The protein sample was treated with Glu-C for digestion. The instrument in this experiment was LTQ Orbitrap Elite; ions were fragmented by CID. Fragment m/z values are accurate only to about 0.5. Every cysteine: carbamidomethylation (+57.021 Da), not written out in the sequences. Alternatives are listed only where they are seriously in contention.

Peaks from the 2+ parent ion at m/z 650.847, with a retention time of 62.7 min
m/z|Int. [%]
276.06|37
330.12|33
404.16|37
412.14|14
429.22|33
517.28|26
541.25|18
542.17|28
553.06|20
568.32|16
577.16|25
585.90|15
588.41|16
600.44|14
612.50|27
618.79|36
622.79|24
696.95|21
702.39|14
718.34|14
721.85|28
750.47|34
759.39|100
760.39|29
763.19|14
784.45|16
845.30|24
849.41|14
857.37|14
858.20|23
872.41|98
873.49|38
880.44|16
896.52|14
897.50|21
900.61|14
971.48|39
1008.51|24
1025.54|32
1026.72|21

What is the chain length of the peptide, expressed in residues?
Number of residues: 13.

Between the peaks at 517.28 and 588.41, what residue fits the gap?
The separation is 71.13, consistent with alanine (A) at residue mass 71.04.

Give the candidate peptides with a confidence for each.
NSQVLGNALGAKE
Match probability: 99%

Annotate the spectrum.
759.39 y8, 872.41 y9, 971.48 y10, 873.49 y9 13C, 276.06 y2, 404.16 y4, 429.22 b4, 330.12 b3, 1025.54 b11, 760.39 y8 13C, 542.17 b5, 517.28 y5, 1008.51 b11-NH3, 1026.72 b11 13C, 897.50 b9, 880.44 b9-NH3, 588.41 y6, 784.45 b8, 702.39 y7, 412.14 b4-NH3

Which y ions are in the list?
y2, y4, y5, y6, y7, y8, y9 and y10.